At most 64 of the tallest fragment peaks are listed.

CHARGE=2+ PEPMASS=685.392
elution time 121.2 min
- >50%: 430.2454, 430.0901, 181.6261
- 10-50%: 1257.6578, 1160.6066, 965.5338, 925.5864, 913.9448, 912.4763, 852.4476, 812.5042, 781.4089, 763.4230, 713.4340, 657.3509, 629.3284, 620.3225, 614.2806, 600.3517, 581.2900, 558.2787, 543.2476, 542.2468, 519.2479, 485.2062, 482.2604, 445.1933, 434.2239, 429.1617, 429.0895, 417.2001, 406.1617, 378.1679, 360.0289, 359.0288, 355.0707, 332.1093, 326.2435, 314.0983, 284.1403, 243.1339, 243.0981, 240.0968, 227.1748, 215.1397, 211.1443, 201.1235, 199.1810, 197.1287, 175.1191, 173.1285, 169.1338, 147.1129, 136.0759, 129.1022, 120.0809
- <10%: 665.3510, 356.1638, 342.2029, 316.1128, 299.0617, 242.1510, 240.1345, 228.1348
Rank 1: IC[Carbamidomethyl]RQVISQLPR, probability 0.90
Mods: carbamidomethylation on C2; Elemental formula: C58H104N20O16S; Backbone bonds with an ion: 4 of 10; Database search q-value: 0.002; Neutral mass: 1368.769 Da
Annotated peaks: y(1) 175.1191; b(4) 558.2787; y(5) 600.3517; b(5) 657.3509; y(6) 713.4340; y(7) 812.5042

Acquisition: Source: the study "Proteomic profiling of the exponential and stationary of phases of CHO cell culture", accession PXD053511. The sample was obtained from Cricetulus griseus. Protease: trypsin. For these measurements the instrument was Orbitrap Eclipse and fragmentation was done by HCD.